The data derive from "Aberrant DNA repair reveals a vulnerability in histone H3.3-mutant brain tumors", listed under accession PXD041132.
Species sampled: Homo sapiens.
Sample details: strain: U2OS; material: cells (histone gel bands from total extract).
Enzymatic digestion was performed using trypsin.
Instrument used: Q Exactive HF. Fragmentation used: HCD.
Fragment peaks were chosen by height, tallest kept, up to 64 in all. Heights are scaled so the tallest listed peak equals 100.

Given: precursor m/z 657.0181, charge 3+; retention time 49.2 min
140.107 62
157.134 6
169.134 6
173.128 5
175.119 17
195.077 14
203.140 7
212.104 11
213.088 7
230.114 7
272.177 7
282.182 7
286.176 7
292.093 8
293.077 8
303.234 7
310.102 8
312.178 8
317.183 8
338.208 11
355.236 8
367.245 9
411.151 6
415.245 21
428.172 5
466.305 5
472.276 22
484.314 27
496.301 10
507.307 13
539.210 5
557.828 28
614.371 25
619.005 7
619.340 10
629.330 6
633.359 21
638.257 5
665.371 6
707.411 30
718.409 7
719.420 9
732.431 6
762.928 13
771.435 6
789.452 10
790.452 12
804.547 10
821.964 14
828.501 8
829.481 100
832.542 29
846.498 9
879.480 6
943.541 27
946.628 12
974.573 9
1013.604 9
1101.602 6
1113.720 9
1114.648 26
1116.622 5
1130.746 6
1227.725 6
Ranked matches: {"NPDTQWITK[Propionyl]PVHK[Propionyl]HR": 0.90}
Theoretical neutral mass: 1968.0330 Da
Mass error: -0.3 ppm
Matched intensity: 54%
Protein match: Large ribosomal subunit protein eL15 (RPL15, P61313)
Location: 145-159
Residues whose order the peaks leave open: none
Fragment assignments: 829.481: y6; 707.411: y10(2+); 557.828: y8(2+); 1114.648: y8; 614.371: y9(2+); 633.359: y4; 415.245: y6(2+); 175.119: y1; 821.964: y12(2+); 195.077: b2-NH3; 762.928: y11-NH3(2+); 507.307: y7(2+); 212.104: b2; 496.301: y3; 619.340: y14(3+) M+1; 1013.604: y7; 312.178: y2; 317.183: y4(2+); 310.102: b3-NH3; 286.176: internal-TK[Propionyl]; 619.005: y14(3+); 213.088: internal-PD; 282.182: internal-K[Propionyl]P; 230.114: internal-TQ; 879.480: y13(2+); 1227.725: y9; 732.431: y5; 411.151: b4-NH3; 771.435: y11(2+); 539.210: b5-NH3